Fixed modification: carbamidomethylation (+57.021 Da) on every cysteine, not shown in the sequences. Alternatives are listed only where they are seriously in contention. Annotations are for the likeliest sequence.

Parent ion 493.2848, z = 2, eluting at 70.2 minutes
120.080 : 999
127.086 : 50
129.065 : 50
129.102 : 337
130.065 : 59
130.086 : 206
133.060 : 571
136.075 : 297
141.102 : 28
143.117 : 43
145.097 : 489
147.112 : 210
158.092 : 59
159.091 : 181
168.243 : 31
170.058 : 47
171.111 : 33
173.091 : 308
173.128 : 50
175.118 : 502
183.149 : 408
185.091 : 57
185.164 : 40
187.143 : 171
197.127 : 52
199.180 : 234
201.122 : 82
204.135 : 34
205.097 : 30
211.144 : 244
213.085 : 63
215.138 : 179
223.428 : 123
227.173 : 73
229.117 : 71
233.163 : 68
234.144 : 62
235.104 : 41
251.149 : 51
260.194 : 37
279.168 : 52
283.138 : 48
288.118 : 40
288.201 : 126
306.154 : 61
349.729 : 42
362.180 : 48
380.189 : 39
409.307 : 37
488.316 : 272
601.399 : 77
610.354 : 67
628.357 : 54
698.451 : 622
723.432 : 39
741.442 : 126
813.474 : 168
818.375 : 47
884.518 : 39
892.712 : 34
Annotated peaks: 145.097 a(2) | 158.092 y(1)-NH3 | 173.091 b(2) | 175.118 y(1) | 288.118 b(3) | 288.201 y(2) | 349.729 y(6)++ | 488.316 y(4) | 601.399 y(5) | 698.451 y(6) | 813.474 y(7) | 884.518 y(8)
Candidate: TADPLSLLR (confidence 99%)
Modifications: none
Chemical formula: C43H76N12O14
Monoisotopic mass: 984.5604 Da
Precursor error: -5.4 ppm
Matched intensity: 32%
Bonds covered: 7 of 8
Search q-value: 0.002
Organism: Mus musculus
Peptide ends: one end was not made by the enzyme
Order taken from the database: S6-L7

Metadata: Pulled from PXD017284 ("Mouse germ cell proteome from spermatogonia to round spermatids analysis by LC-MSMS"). Sample from Mus musculus. Sample conditions: material: male germ cells; fraction: fraction 3. Proteolytic enzyme: trypsin. These are HCD spectra acquired on Q Exactive HF.